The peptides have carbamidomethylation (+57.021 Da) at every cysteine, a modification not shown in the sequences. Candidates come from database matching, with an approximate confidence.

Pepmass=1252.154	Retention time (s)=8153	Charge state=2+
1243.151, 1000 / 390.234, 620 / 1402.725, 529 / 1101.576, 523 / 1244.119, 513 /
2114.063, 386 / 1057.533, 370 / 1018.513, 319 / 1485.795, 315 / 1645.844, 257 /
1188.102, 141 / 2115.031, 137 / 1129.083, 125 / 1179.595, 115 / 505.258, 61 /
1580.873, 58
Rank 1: VLASASTLDKDLRDGATGNIDAATK 60% / another sequence or form 40%
Annotation: 390.234 = y4; 505.258 = y5; 1018.513 = y11; 1057.533 = b21(2+); 1101.576 = b11; 1243.151 = precursor-18(2+); 1402.725 = y14; 1485.795 = b14; 1645.844 = y16; 2114.063 = b21

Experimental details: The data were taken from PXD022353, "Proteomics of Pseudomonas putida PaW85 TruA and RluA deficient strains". Species sampled: Pseudomonas putida KT2440. Cells grown in M9 glucose + casamino acids to mid-log (OD580 ~1.0); whole-cell proteome trypsin digested; label-free LC-MS/MS on Agilent 1200 nanoLC with LTQ Orbitrap XL; MaxQuant/Perseus quantification. Recorded for this sample: strain: PaW85 (KT2440 isogenic); material: whole cells; genotype: truA deletion; medium: M9 glucose + casamino acids; time: mid-log phase. Peptides were generated by digestion with trypsin. Mass spectrometer used: LTQ Orbitrap XL.